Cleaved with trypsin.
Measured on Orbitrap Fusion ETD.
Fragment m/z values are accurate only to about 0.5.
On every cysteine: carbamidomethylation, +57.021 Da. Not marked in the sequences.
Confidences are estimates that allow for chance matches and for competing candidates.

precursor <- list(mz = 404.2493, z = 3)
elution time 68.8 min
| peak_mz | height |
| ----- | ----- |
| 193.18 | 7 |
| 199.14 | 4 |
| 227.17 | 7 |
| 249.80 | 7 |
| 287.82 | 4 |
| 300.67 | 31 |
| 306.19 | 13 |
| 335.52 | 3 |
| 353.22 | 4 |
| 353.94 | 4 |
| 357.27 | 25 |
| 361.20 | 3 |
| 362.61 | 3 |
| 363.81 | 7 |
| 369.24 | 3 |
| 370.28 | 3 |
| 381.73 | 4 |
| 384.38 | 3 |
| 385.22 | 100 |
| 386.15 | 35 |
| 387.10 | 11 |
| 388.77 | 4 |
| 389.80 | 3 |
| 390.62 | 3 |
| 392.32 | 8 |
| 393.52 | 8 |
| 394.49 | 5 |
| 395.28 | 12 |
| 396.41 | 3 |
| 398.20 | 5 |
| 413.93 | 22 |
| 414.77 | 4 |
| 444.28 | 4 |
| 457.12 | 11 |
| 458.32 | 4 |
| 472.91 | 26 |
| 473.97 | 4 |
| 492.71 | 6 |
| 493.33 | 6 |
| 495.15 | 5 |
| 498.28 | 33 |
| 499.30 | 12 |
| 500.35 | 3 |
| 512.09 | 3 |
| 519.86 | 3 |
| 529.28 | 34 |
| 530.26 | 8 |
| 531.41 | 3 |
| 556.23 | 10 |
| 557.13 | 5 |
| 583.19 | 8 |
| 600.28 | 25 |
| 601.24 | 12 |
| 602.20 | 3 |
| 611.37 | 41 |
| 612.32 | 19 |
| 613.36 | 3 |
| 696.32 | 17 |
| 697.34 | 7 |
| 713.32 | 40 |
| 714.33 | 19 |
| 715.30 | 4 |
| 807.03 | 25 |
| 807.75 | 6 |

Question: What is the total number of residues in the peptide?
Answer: 11 amino acid residues.

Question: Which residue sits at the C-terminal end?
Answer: R (arginine).

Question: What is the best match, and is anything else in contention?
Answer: LIGNMALLPLR
Est. probability: 99%

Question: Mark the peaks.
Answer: 199.14 is a2, 227.17 is b2, 300.67 is b6++, 306.19 is y5++, 357.27 is b7++, 385.22 is y3, 386.15 is y3 M+1, 398.20 is b4, 413.93 is b8++, 492.71 is y9++, 498.28 is y4, 499.30 is y4 M+1, 529.28 is b5, 530.26 is b5 M+1, 600.28 is b6, 601.24 is b6 M+1, 611.37 is y5, 612.32 is y5 M+1, 696.32 is b7-NH3, 697.34 is b7-NH3 M+1, 713.32 is b7, 714.33 is b7 M+1

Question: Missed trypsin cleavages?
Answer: No missed cleavages.

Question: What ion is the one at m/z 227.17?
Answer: The peak at m/z 227.17 belongs to b2, i.e. the first 2 residues (LI), charge 1+.

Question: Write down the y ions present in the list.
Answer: y3, y4, y5 and y9.